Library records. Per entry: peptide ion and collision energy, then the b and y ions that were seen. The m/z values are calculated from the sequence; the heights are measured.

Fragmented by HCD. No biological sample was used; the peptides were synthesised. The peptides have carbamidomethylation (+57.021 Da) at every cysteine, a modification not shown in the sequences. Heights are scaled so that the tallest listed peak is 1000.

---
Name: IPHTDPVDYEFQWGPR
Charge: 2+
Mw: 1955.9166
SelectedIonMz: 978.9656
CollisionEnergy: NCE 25
mz: [211.14, 272.17, 329.19, 348.20, 449.25, 564.28, 643.33, 790.40, 873.90, 875.43, 919.44, 922.42, 1082.51, 1197.53, 1296.60, 1393.65, 1508.68, 1609.73, 1746.79]
abundance: [37, 12, 24, 98, 37, 219, 12, 24, 1000, 73, 24, 305, 110, 24, 12, 342, 85, 85, 37]
ann: ["b2", "y2", "y3", "b3", "b4", "b5", "y5", "y6", "y14^2+", "b8", "y7", "y15^2+", "y8", "y9", "y10", "y11", "y12", "y13", "y14"]

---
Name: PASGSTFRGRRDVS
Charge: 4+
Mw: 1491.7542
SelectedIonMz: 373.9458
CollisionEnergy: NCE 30
mz: [106.05, 169.10, 205.12, 256.13, 345.19, 365.20, 394.21, 413.22, 430.22, 442.23, 465.91, 476.25, 496.77, 509.26, 547.30, 590.81, 619.32, 644.83, 662.84]
abundance: [60, 70, 10, 10, 20, 10, 10, 200, 20, 790, 1000, 20, 20, 30, 30, 50, 280, 10, 340]
ann: ["y1", "b2", "y2", "b3", "y6^2+", "y9^3+", "y10^3+", "y11^3+", "b12^3+", "y12^3+", "y13^3+", "y4", "y8^2+", "b10^2+", "y9^2+", "y10^2+", "y11^2+", "b12^2+", "y12^2+"]

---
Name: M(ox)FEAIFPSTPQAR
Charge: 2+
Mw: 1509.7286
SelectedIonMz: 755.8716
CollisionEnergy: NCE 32
mz: [175.12, 295.11, 424.15, 452.24, 471.27, 495.19, 572.32, 608.27, 659.35, 756.40, 903.47, 1016.55, 1087.59, 1216.63, 1363.70]
abundance: [40, 370, 340, 10, 100, 350, 20, 70, 50, 1000, 830, 270, 310, 150, 20]
ann: ["y1", "b2", "b3", "y8^2+", "y4", "b4", "y5", "b5", "y6", "y7", "y8", "y9", "y10", "y11", "y12"]

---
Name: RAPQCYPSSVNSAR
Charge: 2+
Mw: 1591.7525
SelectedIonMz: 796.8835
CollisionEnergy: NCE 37
mz: [175.12, 228.15, 246.16, 325.20, 333.19, 437.21, 447.23, 453.26, 613.29, 633.33, 683.31, 720.36, 776.35, 817.42, 960.44, 980.48, 1047.47, 1140.51, 1146.54, 1260.58, 1268.57, 1347.61, 1365.62, 1418.65, 1436.66]
abundance: [920, 380, 150, 50, 100, 60, 100, 80, 240, 100, 120, 90, 660, 1000, 150, 370, 260, 330, 240, 160, 120, 130, 950, 110, 410]
ann: ["y1", "b2", "y2", "b3", "y3", "b7^2+", "y4", "b4", "b5", "y6", "y12^2+", "y7", "b6", "y8", "b8", "y9", "b9", "y10", "b10", "b11", "y11", "b12", "y12", "b13", "y13"]

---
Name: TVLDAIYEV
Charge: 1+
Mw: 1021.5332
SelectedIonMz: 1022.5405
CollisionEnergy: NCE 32
mz: [201.12, 247.13, 314.21, 410.19, 429.23, 500.27, 613.36]
abundance: [553, 53, 105, 105, 447, 1000, 263]
ann: ["b2", "y2", "b3", "y3", "b4", "b5", "b6"]

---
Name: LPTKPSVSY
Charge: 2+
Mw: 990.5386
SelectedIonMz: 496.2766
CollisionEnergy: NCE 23
mz: [182.08, 211.14, 269.11, 405.74, 439.73, 552.27, 680.36, 723.44, 781.41, 810.47, 878.46]
abundance: [110, 70, 150, 40, 1000, 50, 20, 100, 140, 80, 120]
ann: ["y1", "b2", "y2", "b8^2+", "y8^2+", "y5", "y6", "b7", "y7", "b8", "y8"]

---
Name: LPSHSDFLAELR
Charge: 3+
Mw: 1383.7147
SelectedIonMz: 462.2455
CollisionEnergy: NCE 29
mz: [175.12, 211.14, 244.65, 288.20, 301.19, 319.15, 392.68, 417.25, 435.24, 488.28, 522.27, 544.28, 549.27, 587.80, 601.37, 636.32, 637.29, 748.44, 784.36, 863.46, 897.45, 950.49, 1087.55, 1174.59]
abundance: [100, 20, 30, 400, 30, 50, 40, 280, 130, 1000, 10, 290, 20, 160, 230, 550, 120, 110, 330, 80, 40, 200, 30, 20]
ann: ["y1", "b2", "y4^2+", "y2", "y5^2+", "b6^2+", "b7^2+", "y3", "b4", "y4", "b5", "y9^2+", "b10^2+", "y10^2+", "y5", "y11^2+", "b6", "y6", "b7", "y7", "b8", "y8", "y9", "y10"]

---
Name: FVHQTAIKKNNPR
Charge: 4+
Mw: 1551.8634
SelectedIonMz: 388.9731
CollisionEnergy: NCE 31
mz: [136.59, 175.12, 192.61, 247.14, 256.63, 272.17, 290.52, 307.16, 314.68, 378.73, 384.20, 386.21, 435.27, 436.25, 463.27, 469.27, 470.79, 500.26, 512.26, 521.31, 585.34, 613.31, 628.35, 653.87, 756.45, 869.53, 940.57]
abundance: [30, 210, 10, 30, 20, 230, 10, 20, 140, 350, 110, 110, 160, 1000, 30, 200, 120, 460, 20, 180, 170, 30, 430, 30, 140, 20, 20]
ann: ["y2^2+", "y1", "b3^2+", "b2", "b4^2+", "y2", "y7^3+", "b5^2+", "y5^2+", "y6^2+", "b3", "y3", "y7^2+", "y11^3+", "b8^2+", "y12^3+", "y8^2+", "y4", "b4", "y9^2+", "y10^2+", "b5", "y5", "y11^2+", "y6", "y7", "y8"]

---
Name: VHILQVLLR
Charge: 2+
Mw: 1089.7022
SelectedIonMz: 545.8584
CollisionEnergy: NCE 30
mz: [175.12, 237.13, 288.20, 350.22, 401.29, 463.30, 496.32, 500.36, 591.36, 628.41, 690.43, 741.50, 803.51, 854.58, 991.64]
abundance: [80, 880, 30, 340, 40, 40, 550, 70, 30, 180, 20, 680, 20, 1000, 20]
ann: ["y1", "b2", "y2", "b3", "y3", "b4", "y8^2+", "y4", "b5", "y5", "b6", "y6", "b7", "y7", "y8"]

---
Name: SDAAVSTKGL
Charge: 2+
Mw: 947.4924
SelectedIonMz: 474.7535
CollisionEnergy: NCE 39
mz: [132.10, 189.12, 203.07, 274.10, 317.22, 345.14, 418.27, 505.30, 604.37, 632.29, 675.40, 746.44, 760.38]
abundance: [310, 50, 950, 1000, 500, 210, 210, 460, 300, 30, 130, 40, 90]
ann: ["y1", "y2", "b2", "b3", "y3", "b4", "y4", "y5", "y6", "b7", "y7", "y8", "b8"]

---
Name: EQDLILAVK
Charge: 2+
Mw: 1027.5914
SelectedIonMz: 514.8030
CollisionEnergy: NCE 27
mz: [147.11, 246.18, 258.11, 317.22, 373.14, 430.30, 486.22, 543.39, 599.30, 656.47, 771.50, 899.56]
abundance: [290, 230, 90, 460, 30, 960, 40, 880, 20, 310, 1000, 30]
ann: ["y1", "y2", "b2", "y3", "b3", "y4", "b4", "y5", "b5", "y6", "y7", "y8"]

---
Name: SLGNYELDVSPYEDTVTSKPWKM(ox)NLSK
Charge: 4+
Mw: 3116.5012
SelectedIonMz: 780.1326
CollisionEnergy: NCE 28
mz: [147.11, 201.12, 234.14, 258.14, 372.19, 510.27, 535.25, 574.32, 608.31, 664.29, 668.36, 680.68, 709.69, 717.89, 736.40, 768.42, 777.38, 825.93, 890.45, 892.40, 971.98, 991.47, 1019.53, 1020.51, 1064.03, 1078.51, 1113.56, 1147.63, 1171.07, 1227.61, 1292.14, 1335.71]
abundance: [31, 177, 31, 42, 31, 21, 62, 21, 52, 62, 125, 385, 125, 62, 42, 94, 31, 198, 594, 188, 219, 83, 229, 1000, 281, 42, 73, 31, 94, 52, 31, 31]
ann: ["y1", "b2", "y2", "b3", "b4", "y8^2+", "b5", "y9^2+", "y5", "b6", "y11^2+", "y17^3+", "y18^3+", "y12^2+", "y6", "y13^2+", "b7", "y14^2+", "y15^2+", "b8", "y16^2+", "b9", "y8", "y17^2+", "y18^2+", "b10", "y19^2+", "y9", "y20^2+", "y21^2+", "y22^2+", "y11"]